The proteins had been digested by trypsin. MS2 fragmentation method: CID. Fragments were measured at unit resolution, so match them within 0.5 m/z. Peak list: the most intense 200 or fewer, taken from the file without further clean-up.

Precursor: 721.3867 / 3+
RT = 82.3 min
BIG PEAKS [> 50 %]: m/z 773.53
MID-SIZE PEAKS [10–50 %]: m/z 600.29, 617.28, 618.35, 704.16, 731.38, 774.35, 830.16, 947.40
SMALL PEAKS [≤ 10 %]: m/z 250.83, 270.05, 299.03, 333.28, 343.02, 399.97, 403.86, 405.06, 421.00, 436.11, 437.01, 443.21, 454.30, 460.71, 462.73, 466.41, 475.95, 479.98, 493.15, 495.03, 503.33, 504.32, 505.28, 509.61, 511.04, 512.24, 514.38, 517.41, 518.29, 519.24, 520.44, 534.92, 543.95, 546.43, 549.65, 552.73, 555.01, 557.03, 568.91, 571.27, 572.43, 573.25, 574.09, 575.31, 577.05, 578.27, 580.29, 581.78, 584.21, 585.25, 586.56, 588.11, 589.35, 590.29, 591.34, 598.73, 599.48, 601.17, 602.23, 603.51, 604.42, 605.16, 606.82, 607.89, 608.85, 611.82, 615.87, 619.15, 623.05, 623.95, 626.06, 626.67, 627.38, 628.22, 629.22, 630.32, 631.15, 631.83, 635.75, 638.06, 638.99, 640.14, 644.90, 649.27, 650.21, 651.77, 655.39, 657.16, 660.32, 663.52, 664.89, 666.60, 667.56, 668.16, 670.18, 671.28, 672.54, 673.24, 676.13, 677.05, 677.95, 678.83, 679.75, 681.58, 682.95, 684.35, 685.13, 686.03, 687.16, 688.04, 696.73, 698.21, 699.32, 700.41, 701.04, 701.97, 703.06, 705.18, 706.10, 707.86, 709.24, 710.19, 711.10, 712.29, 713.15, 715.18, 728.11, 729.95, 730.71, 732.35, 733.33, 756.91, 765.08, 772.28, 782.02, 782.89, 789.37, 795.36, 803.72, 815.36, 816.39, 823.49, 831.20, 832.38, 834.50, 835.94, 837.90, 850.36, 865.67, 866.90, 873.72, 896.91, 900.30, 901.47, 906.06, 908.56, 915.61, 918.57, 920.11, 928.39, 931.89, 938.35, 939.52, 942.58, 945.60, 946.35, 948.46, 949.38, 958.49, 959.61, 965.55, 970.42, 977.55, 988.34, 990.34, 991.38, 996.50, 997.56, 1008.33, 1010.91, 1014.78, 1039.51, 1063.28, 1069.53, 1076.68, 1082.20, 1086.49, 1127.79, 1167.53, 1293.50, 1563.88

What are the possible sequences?
AVVYALSPFQQQVMPGLWK (very high)

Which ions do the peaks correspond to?
* 504.32 = b5
* 505.28 = b5 M+1
* 543.95 = y9^2+
* 600.29 = y5
* 601.17 = y5 M+1
* 617.28 = b6
* 618.35 = b6 M+1
* 704.16 = b7
* 705.18 = b7 M+1
* 729.95 = y12^2+
* 731.38 = y6
* 732.35 = y6 M+1
* 773.53 = y13^2+
* 782.02 = b14^2+
* 830.16 = y14^2+ or y7
* 865.67 = y15^2+
* 915.61 = b17^2+
* 947.40 = y16^2+
* 958.49 = y8
* 959.61 = y8 M+1
* 996.50 = y17^2+

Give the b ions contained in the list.
b5, b6, b7, b14 and b17.